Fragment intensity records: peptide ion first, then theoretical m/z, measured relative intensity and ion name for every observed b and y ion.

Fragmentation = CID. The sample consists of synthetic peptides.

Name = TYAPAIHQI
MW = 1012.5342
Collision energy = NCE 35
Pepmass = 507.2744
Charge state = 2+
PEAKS
260.160[8] [y2]
265.118[50] [b2]
291.174[2] [y5 2+]
336.155[51] [b3]
339.700[20] [y6 2+]
375.219[34] [y7 2+]
377.698[22] [b7 2+]
397.219[23] [y3]
433.208[87] [b4]
441.727[100] [b8 2+]
456.751[11] [y8 2+]
581.341[3] [y5]
617.329[8] [b6]
678.393[89] [y6]
749.430[75] [y7]
754.388[15] [b7]
882.447[17] [b8]

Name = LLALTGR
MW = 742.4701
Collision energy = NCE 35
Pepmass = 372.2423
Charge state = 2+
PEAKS
227.175[41] [b2]
232.140[3] [y2]
298.213[12] [b3]
315.700[11] [y6 2+]
333.188[11] [y3]
411.297[5] [b4]
446.272[14] [y4]
512.344[2] [b5]
517.309[100] [y5]
630.393[4] [y6]

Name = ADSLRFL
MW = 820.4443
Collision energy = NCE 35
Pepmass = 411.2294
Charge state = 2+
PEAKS
132.102[3] [y1]
187.071[39] [b2]
274.103[8] [b3]
279.170[12] [y2]
318.197[17] [y5 2+]
345.682[3] [b6 2+]
375.711[13] [y6 2+]
387.187[5] [b4]
435.271[44] [y3]
543.289[10] [b5]
548.355[15] [y4]
635.388[100] [y5]
690.357[16] [b6]
750.414[2] [y6]

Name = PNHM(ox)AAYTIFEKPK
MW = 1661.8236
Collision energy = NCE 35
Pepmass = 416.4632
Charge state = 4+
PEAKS
147.113[2] [y1]
175.085[2] [b3 2+]
186.634[1] [y3 2+]
244.166[8] [y2]
248.602[9] [b4 2+]
251.155[1] [y4 2+]
284.121[14] [b5 2+]
288.173[9] [y7 3+]
319.639[11] [b6 2+]
324.689[91] [y5 2+]
342.527[2] [y8 3+]
349.162[9] [b3]
366.206[2] [y9 3+]
372.261[18] [y3]
381.231[9] [y6 2+]
389.885[6] [y10 3+]
401.171[99] [b7 2+]
431.755[4] [y7 2+]
438.897[14] [y11 3+]
451.695[89] [b8 2+]
473.896[2] [b12 3+]
484.583[8] [y12 3+]
496.197[4] [b4]
501.303[54] [y4]
506.247[6] [b13 3+]
508.237[20] [b9 2+]
513.287[19] [y8 2+]
522.598[20] [y13 3+]
548.805[11] [y9 2+]
567.234[8] [b5]
581.771[2] [b10 2+]
584.324[14] [y10 2+]
638.271[6] [b6]
646.292[2] [b11 2+]
648.372[100] [y5]
657.842[4] [y11 2+]
761.456[4] [y6]
801.335[4] [b7]
902.383[6] [b8]